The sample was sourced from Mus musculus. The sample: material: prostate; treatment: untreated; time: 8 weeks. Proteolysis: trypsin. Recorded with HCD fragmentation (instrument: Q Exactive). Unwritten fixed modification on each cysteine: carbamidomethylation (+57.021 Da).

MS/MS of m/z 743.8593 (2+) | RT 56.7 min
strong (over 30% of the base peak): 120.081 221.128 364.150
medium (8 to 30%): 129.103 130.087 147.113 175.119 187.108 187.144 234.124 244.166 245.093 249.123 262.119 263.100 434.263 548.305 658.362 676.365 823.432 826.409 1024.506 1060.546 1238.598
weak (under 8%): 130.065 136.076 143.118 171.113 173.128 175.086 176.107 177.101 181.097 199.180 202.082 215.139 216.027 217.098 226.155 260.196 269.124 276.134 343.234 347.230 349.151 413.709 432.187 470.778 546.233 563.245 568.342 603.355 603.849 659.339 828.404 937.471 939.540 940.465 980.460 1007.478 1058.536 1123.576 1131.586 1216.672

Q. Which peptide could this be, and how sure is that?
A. TFDVSNFQNSSIK
Confidence in the match: 0.99
Next best: none close

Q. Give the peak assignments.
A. 120.08 (Imm-F), 129.10 (y1-H2O+), 130.09 (y1-NH3+), 147.11 (y1+), 187.11 (int VS), 202.08 (int SN), 221.13 (a2+), 234.12 (int NF-CO), 249.12 (b2+), 260.20 (y2+), 262.12 (int NF), 263.10 (int FD), 276.13 (int FQ), 347.23 (y3+), 349.15 (int SNF), 364.15 (b3+), 434.26 (y4+), 548.31 (y5+), 659.34 (y6-NH3+), 676.37 (y6+), 823.43 (y7+), 937.47 (y8+), 1007.48 (y9-NH3+), 1024.51 (y9+), 1123.58 (y10+), 1238.60 (y11+)